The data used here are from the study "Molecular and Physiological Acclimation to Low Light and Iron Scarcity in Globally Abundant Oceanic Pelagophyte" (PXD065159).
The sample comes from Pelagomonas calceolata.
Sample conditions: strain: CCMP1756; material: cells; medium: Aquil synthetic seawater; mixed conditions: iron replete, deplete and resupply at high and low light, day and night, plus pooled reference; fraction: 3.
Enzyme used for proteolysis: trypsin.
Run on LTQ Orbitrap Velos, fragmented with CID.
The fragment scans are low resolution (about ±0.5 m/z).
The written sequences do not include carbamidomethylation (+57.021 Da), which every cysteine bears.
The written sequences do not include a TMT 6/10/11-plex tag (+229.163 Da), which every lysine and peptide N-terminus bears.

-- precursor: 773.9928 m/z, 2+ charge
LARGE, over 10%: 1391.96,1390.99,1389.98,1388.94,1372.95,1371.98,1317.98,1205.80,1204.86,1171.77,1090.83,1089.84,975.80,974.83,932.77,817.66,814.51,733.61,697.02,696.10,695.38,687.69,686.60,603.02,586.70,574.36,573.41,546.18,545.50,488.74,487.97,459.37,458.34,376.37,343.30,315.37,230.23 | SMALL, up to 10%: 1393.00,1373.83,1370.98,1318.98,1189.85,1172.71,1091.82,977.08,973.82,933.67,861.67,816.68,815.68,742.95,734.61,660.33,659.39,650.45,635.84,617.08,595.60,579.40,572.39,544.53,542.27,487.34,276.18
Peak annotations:
b3 573.41
y4 974.83
y4++ 487.97
a3 or y5++ 545.50
b2 458.34
y5 1089.84
y4 isotope 975.80
b4 686.60
b3 isotope 574.36
y6 1204.86
y5 isotope 1090.83
y1 376.37
y2 733.61
y6++ 603.02
b6 1171.77
b2 isotope 459.37
y6 isotope 1205.80
b1 343.30
a1 315.37
b4 isotope 687.69
b6++ 586.70
b5 814.51
y3 861.67
y2 isotope 734.61
b6 isotope 1172.71
b5 isotope 815.68
Candidate peptides:
#1 IDDLQKK, probability 0.99
Modified residues: only the fixed ones | Molecular formula: C61[13C]12H126N13[15N]3O19 | Theoretical neutral mass: 1545.9699 Da | Matched intensity: 51% | Bond coverage: 6 of 6 | Species: Pelagomonas calceolata | Order not fixed by the main ion series: none